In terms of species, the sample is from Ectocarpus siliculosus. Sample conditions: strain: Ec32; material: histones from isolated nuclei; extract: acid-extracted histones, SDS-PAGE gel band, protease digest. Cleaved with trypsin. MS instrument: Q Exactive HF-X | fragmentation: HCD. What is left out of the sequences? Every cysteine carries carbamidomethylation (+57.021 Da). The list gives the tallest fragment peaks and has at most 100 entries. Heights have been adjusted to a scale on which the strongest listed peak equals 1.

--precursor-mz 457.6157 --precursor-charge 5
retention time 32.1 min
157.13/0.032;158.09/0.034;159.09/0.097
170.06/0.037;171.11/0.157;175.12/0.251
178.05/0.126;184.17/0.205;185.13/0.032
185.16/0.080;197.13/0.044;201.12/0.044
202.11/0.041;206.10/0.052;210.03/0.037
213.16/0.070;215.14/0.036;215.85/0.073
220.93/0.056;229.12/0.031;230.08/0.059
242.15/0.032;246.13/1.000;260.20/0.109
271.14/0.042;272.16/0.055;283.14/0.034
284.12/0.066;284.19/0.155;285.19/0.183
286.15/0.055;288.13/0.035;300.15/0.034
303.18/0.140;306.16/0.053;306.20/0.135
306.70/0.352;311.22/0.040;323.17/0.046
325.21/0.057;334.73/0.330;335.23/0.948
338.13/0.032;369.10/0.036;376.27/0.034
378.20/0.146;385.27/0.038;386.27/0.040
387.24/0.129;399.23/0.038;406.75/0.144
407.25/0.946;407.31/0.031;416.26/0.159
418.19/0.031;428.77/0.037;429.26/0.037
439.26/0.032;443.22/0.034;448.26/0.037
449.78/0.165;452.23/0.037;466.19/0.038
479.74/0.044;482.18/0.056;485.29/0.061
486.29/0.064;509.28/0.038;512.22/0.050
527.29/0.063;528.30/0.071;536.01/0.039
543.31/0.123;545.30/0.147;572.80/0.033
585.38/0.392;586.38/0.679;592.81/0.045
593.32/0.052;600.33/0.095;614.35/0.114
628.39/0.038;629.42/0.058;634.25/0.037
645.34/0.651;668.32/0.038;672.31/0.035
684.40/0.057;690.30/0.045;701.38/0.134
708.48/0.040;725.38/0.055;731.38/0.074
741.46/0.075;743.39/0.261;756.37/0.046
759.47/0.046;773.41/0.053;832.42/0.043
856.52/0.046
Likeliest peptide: GSHHGDRFEEDGKTWELQR
Match confidence: very likely
Formula: C97H142N32O33; Calculated monoisotopic mass: 2283.0417 Da; Precursor mass error: +0.2 ppm; From protein: protein-synthesizing GTPase (EIF2S3, D8LMY1); Protein positions: 86-104; Organism: Ectocarpus siliculosus; Order taken from the database: G1-H3, H4-E9, G12-T14
Identified fragments: 158.09 y1-17, 159.09 imm. W, 175.12 y1, 286.15 y2-17, 303.18 y2, 378.20 y9^3, 399.23 y3-17, 416.26 y3, 509.28 y8^2, 512.22 b9^2, 527.29 y4-18, 545.30 y4, 634.25 b11^2, 668.32 y16^3, 731.38 y5